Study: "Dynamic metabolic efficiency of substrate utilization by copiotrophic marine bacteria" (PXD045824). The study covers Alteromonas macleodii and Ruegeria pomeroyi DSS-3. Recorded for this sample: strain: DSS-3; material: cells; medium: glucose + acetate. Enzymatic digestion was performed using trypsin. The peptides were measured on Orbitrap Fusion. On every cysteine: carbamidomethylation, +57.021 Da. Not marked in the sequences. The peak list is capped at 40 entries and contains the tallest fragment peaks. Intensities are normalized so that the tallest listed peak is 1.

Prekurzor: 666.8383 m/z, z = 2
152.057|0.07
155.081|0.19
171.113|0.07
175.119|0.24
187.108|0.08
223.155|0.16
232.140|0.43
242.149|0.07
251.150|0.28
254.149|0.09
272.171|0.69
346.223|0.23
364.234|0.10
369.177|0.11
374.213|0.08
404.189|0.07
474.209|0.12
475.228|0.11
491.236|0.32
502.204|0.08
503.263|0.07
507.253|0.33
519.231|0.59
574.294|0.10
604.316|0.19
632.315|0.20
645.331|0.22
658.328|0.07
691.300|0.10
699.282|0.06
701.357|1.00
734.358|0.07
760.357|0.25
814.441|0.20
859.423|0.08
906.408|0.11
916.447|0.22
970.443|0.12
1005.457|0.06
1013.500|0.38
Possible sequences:
1. (pyro)-QGVNHLPTVGDGR (confidence 99%)
PTMs: cyclisation to pyroglutamate on the N-terminus; Error: +2.9 ppm; Backbone bonds with an ion: 5 of 12; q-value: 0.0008; From protein: Dihydroxy-acid dehydratase, putative (SPO2410, Q5LQS8); Position in protein: 478-490; Taxon: Ruegeria pomeroyi; Observed mass: 1331.662 Da; Residues whose order the peaks leave open: Q1-H5, P7-V9, G10-D11
Fragment annotation:
ion	m/z
y7	701.357
b5	519.231
y2	232.140
a5	491.236
internal HL	251.150
y1	175.119
y8	814.441
b6	632.315
a6	604.316
internal HL-CO	223.155
y11-NH3++	574.294
b5-NH3	502.204
parent-NH3++	658.328
y4	404.189
Likely interfering peptide: VSMPGVDAAEAQR [z=2] - b2 187.108, y3 374.213, y6 645.331, y7 760.357, y8 859.423, y9 916.447, y10 1013.500